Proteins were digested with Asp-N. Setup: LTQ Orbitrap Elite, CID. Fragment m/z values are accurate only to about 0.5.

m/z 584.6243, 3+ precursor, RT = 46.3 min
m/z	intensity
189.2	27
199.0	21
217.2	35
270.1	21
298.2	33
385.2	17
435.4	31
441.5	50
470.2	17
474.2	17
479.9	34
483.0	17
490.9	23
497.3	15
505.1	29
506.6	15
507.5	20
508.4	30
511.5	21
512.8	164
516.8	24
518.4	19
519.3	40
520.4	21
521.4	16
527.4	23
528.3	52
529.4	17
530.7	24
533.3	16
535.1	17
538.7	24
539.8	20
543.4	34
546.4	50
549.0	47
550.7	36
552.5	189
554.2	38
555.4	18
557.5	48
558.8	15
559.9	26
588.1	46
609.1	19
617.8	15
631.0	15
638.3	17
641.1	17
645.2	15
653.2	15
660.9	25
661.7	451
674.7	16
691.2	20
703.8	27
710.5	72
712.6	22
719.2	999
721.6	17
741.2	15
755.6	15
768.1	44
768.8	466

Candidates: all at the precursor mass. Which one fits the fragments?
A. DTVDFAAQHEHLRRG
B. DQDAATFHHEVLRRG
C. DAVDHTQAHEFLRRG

A, i.e. DTVDFAAQHEHLRRG. Counting the matched b and y ions gives 9 for A, 1 for B and 4 for C.

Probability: 99%
Explained peaks:
- 217.2: b2
- 512.8: y13+++
- 516.8: y8++
- 552.5: y9++
- 661.7: y11++
- 719.2: y12++
- 768.8: y13++